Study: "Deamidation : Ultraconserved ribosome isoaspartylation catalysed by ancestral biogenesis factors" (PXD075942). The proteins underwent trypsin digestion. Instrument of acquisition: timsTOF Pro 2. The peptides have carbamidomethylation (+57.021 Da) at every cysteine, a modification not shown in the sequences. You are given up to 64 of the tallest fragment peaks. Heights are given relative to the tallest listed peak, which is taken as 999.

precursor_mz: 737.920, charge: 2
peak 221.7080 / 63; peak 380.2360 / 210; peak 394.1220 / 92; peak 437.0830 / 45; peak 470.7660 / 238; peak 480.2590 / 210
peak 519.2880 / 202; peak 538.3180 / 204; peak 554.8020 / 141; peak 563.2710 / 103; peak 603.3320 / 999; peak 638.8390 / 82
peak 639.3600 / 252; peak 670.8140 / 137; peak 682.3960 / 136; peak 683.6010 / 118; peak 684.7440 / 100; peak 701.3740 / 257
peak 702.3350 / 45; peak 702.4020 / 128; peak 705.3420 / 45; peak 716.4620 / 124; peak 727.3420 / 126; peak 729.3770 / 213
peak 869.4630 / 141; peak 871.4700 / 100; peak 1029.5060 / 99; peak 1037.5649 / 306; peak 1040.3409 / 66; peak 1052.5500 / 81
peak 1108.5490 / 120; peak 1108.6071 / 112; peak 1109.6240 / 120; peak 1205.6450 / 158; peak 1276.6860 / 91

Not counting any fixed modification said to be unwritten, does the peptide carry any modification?
No, there is none to report.

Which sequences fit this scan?
VVAPAPAPAPEVQTK
Confidence: 0.99

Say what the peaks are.
701.3740 → y6
869.4630 → y8
470.7660 → y9(2+)
1037.5649 → y10
519.2880 → y10(2+)
1108.6071 → y11
554.8020 → y11(2+)
1205.6450 → y12
603.3320 → y12(2+)
1276.6860 → y13
638.8390 → y13(2+)

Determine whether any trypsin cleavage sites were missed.
Missed cleavages: none.